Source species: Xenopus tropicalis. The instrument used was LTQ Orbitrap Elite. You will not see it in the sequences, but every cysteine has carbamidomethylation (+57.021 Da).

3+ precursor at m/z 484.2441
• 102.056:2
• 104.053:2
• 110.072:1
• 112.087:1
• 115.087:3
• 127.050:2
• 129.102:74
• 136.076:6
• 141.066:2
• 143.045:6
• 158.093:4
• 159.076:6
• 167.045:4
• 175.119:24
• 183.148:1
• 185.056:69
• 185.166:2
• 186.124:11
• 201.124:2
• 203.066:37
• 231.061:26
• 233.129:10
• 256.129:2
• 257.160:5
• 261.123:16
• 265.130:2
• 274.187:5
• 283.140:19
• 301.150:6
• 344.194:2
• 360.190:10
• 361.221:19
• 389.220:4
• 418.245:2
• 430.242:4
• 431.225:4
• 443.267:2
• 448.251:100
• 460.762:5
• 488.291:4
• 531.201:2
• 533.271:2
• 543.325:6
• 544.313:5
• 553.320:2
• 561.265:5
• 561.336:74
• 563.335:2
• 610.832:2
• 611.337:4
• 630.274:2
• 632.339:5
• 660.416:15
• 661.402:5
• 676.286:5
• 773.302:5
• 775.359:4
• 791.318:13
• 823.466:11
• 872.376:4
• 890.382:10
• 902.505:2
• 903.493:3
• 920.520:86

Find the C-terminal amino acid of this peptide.
Arginine, symbol R.

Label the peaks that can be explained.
{"y1": 175.119, "y2": 274.187, "y3": 361.221, "y4": 448.251, "y5": 561.336, "y7": 823.466, "y8": 920.520, "y8++": 460.762, "y10++": 553.320, "y11++": 610.832, "b2": 231.061, "b5": 531.201, "b7": 791.318, "b8": 890.382, "y1-NH3": 158.093, "y2-NH3": 257.160, "y3-NH3": 344.194, "y4-H2O": 430.242, "y4-NH3": 431.225, "y5-H2O": 543.325, "y5-NH3": 544.313, "y8-H2O": 902.505, "y8-NH3": 903.493, "b7-H2O": 773.302, "b8-H2O": 872.376, "a2": 203.066, "int(GK)": 186.124, "int(LS)": 201.124, "int(PY-CO)": 233.129, "int(PY)": 261.123, "int(N[Deamidated]GK)": 301.150, "int(PYV)": 360.190, "int(KPY)": 389.220, "int(KPYV)": 488.291, "R-NH3 immonium": 112.087, "Y immonium": 136.076}

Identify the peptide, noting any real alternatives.
  DDN[Deamidated]GKPYVLSSVR 99%

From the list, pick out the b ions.
b2, b5, b7 and b8.

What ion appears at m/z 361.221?
The peak at m/z 361.221 is y3: the last 3 residues (SVR), charge 1+.

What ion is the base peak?
m/z 448.251 is assigned as y4, that is, the last 4 residues (SSVR), charge 1+.

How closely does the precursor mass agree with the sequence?
theoretical_mz=484.2439; error=+0.3 ppm.